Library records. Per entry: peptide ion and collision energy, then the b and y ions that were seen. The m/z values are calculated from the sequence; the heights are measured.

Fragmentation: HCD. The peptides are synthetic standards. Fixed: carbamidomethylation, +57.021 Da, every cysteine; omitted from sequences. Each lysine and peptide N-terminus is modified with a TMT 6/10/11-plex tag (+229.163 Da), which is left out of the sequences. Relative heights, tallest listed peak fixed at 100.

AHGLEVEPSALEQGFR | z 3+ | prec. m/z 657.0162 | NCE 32
175.119	2	y1
219.637	2	b2 2+
248.147	11	b3 2+
301.207	2	b1
304.690	17	b4 2+
369.211	100	b5 2+
379.209	4	y3
418.745	26	b6 2+
438.266	7	b2
483.266	17	b7 2+
495.288	12	b3
502.762	16	y9 2+
507.267	8	y4
531.793	1	b8 2+
608.372	8	b4
636.310	8	y5
737.414	15	b5
749.394	7	y6
820.431	6	y7
836.483	6	b6
907.463	9	y8
965.525	9	b7
1004.516	34	y9
1133.559	5	y10
1232.627	2	y11

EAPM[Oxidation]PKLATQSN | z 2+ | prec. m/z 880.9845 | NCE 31
133.061	3	y1
359.213	68	b1
430.250	100	b2
564.828	8	b6 2+
621.370	37	b7 2+
656.889	28	b8 2+
666.363	15	y10 2+
674.338	21	b4
701.882	9	y11 2+
707.412	28	b9 2+
771.442	43	b10 2+
814.958	30	b11 2+
1087.631	32	y8
1331.719	13	y10
1541.876	7	b10

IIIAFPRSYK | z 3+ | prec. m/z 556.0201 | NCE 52
343.254	91	b1
376.276	28	y1
440.266	2	y5 2+
456.338	100	b2
520.845	1	b7 2+
539.339	12	y2
549.319	1	y7 2+
569.422	51	b3
605.861	1	y8 2+
626.371	21	y3
640.460	27	b4
787.528	3	b5
879.525	2	y5
1097.630	1	y7
1210.715	1	y8

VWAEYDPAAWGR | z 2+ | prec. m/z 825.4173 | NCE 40
175.119	17	y1
232.140	4	y2
329.239	35	b1
418.220	3	y3
489.257	3	y4
515.318	12	b2
560.294	2	y5
586.355	10	b3
657.347	100	y6
715.398	13	b4
878.461	3	b5
935.437	2	y8
993.488	17	b6
1135.517	2	y10
1161.578	1	b8
1321.596	3	y11

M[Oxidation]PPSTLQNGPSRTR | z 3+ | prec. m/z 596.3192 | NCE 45
175.119	91	y1
276.167	29	y2
308.680	14	y5 2+
337.191	100	y6 2+
377.206	97	b1
394.212	4	y7 2+
432.268	5	y3
458.241	11	y8 2+
474.258	6	b2
514.783	14	y9 2+
565.307	15	y10 2+
608.823	9	y11 2+
616.353	12	y5
657.350	52	y12 2+
658.343	18	b4
673.374	36	y6
705.876	48	y13 2+
759.391	26	b5
787.417	11	y7
915.476	11	y8
1028.560	5	y9
1216.639	5	y11
1313.692	6	y12

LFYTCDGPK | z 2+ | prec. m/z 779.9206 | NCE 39
343.254	94	b1
376.276	31	y1
473.328	24	y2
490.323	43	b2
530.350	100	y3
645.377	6	y4
653.386	15	b3
754.434	7	b4
805.408	8	y5
906.455	8	y6
914.464	2	b5
1029.491	18	b6
1069.519	5	y7
1086.513	3	b7
1216.587	4	y8

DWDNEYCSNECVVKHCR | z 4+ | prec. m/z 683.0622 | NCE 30
175.119	11	y1
236.608	2	y3 2+
335.150	9	y2
345.197	18	b1
396.549	2	y7 3+
415.237	13	y4 2+
439.564	2	y8 3+
464.771	17	y5 2+
472.209	12	y3
477.578	2	y9 3+
506.589	5	y10 3+
514.305	13	y6 2+
531.276	14	b2
559.932	8	y11 3+
594.321	37	y7 2+
614.287	6	y12 3+
646.303	52	b3
658.842	28	y8 2+
715.863	36	y9 2+
759.379	99	y10 2+
760.346	66	b4
829.466	4	y4
839.395	100	y11 2+
889.389	80	b5
920.926	30	y12 2+
928.535	3	y5
985.448	2	y13 2+
1027.603	1	y6
1052.452	15	b6
1187.634	1	y7
1212.483	2	b7

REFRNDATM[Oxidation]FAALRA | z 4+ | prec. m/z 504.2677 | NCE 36
193.639	2	b1 2+
246.156	3	y2
258.161	2	b2 2+
273.499	2	b4 3+
311.514	3	b5 3+
324.695	1	y6 2+
349.856	81	b6 3+
359.240	32	y3
373.535	10	b7 3+
386.271	1	b1
398.213	13	y7 2+
407.218	27	b8 3+
409.745	2	b4 2+
430.277	100	y4
456.229	41	b9 3+
466.767	2	b5 2+
484.255	14	y9 2+
501.314	74	y5
505.252	9	b10 3+
524.280	24	b6 2+
528.931	4	b11 3+
552.610	1	b12 3+
559.799	11	b7 2+
610.323	23	b8 2+
648.383	42	y6
683.840	26	b9 2+
757.375	5	b10 2+
795.418	2	y7
828.412	1	b12 2+
967.503	2	y9

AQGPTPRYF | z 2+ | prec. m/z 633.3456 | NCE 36
166.086	25	y1
301.207	38	b1
329.150	13	y2
429.266	31	b2
469.274	58	b7 2+
486.287	46	b3
550.806	17	b8 2+
582.303	23	y4
583.340	6	b4
684.388	100	b5
780.404	23	y6
837.425	38	y7
965.484	38	y8

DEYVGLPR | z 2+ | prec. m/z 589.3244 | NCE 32
175.119	44	y1
272.172	36	y2
345.197	44	b1
385.256	6	y3
442.277	17	y4
474.240	39	b2
541.346	12	y5
637.303	42	b3
704.409	32	y6
736.371	24	b4
793.393	100	b5
833.452	40	y7
906.477	76	b6

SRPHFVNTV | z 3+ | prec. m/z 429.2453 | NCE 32
110.071	3	H immonium
118.086	13	y1
219.134	7	y2
237.155	1	b2 2+
354.211	22	b4 2+
427.745	44	b5 2+
473.303	2	b2
477.280	39	b6 2+
534.301	100	b7 2+
584.825	8	b8 2+
707.415	1	b4
854.483	1	b5